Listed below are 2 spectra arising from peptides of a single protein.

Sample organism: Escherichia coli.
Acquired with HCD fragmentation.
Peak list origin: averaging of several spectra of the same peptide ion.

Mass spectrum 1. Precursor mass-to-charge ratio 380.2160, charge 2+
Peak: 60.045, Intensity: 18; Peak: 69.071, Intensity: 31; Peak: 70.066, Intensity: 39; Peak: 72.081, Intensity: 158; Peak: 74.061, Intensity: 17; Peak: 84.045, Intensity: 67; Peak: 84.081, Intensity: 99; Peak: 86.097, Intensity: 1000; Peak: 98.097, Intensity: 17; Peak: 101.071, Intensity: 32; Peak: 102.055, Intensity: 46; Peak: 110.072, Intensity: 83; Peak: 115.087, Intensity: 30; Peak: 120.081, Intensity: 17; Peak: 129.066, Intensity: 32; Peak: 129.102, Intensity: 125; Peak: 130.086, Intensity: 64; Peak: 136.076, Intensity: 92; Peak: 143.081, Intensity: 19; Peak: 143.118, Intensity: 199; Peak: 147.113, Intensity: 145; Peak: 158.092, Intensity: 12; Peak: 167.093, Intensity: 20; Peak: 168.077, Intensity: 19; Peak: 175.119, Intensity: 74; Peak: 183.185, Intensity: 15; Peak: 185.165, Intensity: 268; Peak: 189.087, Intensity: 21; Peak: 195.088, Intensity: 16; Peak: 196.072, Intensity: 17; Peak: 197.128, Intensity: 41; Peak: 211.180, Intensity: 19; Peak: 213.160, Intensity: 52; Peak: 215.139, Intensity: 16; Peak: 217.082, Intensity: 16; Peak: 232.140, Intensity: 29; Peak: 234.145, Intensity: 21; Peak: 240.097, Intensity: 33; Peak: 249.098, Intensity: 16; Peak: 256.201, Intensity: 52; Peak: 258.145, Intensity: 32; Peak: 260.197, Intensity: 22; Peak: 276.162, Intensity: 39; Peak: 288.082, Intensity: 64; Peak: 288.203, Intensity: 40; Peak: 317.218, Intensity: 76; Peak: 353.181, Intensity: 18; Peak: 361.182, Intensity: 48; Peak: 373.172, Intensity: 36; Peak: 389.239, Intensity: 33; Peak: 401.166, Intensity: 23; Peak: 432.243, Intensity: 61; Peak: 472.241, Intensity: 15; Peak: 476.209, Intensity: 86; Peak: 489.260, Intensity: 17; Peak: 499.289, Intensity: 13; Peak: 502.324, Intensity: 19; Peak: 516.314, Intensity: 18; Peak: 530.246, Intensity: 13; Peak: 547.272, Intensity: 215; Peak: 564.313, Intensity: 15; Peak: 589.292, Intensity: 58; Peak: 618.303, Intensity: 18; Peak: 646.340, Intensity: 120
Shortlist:
  IVN[+0.9840]DGIK [99%]
Marked peaks: 72.081: Imm-V, 84.081: Imm-K-NH3, 86.097: Imm-L/I, 129.102: y1-H2O, 130.086: y1-NH3, 147.113: y1, 185.165: a2, 213.160: b2, 260.197: y2, 288.082: int. N[+0.9840]DG, 317.218: y3, 401.166: int. N[+0.9840]DGI, 432.243: y4, 530.246: y5-NH3, 547.272: y5, 646.340: y6

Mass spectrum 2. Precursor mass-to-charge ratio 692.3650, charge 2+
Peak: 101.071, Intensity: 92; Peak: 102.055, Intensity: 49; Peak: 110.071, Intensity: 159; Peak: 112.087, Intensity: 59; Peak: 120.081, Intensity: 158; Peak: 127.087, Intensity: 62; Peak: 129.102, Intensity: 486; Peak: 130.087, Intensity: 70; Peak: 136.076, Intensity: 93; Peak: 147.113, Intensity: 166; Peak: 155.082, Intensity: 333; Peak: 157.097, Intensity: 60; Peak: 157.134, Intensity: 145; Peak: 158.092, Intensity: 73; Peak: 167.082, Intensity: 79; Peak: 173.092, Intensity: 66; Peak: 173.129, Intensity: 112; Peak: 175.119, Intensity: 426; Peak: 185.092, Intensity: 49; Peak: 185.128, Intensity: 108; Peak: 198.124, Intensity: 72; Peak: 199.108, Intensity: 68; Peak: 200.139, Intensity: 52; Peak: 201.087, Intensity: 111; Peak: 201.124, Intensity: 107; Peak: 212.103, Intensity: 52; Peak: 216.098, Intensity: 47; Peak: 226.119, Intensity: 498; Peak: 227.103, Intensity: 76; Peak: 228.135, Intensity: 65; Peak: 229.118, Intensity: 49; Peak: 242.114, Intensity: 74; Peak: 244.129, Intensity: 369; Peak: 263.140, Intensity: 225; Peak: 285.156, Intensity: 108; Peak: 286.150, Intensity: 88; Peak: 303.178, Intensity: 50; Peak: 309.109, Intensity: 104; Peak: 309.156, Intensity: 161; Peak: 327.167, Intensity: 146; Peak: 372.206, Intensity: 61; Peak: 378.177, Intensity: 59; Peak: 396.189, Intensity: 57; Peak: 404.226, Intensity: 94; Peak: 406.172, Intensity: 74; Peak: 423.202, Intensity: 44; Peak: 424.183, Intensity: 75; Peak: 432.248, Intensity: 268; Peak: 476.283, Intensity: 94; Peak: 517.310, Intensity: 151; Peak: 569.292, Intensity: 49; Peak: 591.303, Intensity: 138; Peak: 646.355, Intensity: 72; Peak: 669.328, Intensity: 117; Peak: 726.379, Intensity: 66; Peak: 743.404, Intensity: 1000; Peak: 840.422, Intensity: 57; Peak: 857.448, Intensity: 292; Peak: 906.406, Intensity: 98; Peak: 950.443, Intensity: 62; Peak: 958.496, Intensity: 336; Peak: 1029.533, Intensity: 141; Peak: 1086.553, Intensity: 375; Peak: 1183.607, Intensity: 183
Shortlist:
  ISPGATNPELTQR [99%]
Marked peaks: 101.071: Imm-Q, 102.055: Imm-E, 112.087: Imm-R-NH3, 158.092: y1-NH3, 173.129: a2, 175.119: y1, 201.124: b2, 226.119: int. PGA, 242.114: int. SPG, 286.150: y2-NH3, 303.178: y2, 327.167: int. PGAT, 372.206: y6 2+, 404.226: y3, 517.310: y4, 569.292: int. PELTQ, 646.355: y5, 726.379: y6-NH3, 743.404: y6, 840.422: y7-NH3, 857.448: y7, 958.496: y8, 1029.533: y9, 1086.553: y10, 1183.607: y11

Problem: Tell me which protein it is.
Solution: Leucine-specific-binding protein (livK, P04816).

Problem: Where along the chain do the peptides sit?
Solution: IVNDGIK (88-94), ISPGATNPELTQR (120-132).

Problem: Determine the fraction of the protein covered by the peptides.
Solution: 20 of the 369 residues, or 5%.